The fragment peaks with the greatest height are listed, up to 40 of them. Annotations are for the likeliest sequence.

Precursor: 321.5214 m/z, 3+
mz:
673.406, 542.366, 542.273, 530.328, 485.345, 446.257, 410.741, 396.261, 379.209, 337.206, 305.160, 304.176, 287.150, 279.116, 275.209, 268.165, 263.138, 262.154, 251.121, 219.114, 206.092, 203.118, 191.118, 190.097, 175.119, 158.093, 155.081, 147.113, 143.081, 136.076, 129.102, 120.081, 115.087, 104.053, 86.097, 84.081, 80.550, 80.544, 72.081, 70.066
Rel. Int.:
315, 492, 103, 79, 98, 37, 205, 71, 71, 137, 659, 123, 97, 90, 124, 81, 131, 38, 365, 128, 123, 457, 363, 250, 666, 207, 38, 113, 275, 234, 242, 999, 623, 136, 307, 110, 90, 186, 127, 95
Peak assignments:
70.07 imm(P)
84.08 imm(K-NH3)
86.10 imm(L/I)
104.05 imm(M)
115.09 a2+
120.08 imm(F)
129.10 y1-H2O+
143.08 b2+
147.11 y1+
155.08 int(GP)
191.12 int(AF-CO)
219.11 int(AF)
251.12 int(FM-CO)
262.15 a3+
268.17 int(GPL)
275.21 y2+
279.12 int(FM)
337.21 y6++
396.26 int(GPLK)
410.74 y7++
446.26 y8++
485.35 y4+
542.37 y5+
673.41 y6+
Matches:
  AAFMGPLKK [99%]
Chemical formula: C45H75N11O10S
Share of listed intensity explained: 60%
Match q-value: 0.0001
Protein: 60S ribosomal protein L3 (PSYICH_LOCUS1851, A0A9P0CJ05)
Taxon: Psylliodes chrysocephalus
Measured neutral mass: 961.542 Da
Residues the ladder does not order: P6-L7

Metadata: The sample was obtained from Psylliodes chrysocephalus. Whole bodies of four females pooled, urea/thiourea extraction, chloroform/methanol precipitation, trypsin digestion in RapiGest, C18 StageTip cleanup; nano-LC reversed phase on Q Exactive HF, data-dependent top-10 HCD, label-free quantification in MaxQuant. Recorded for this sample: material: whole body, adult females (pool of 4). Digested with trypsin. Fragmentation technique: HCD.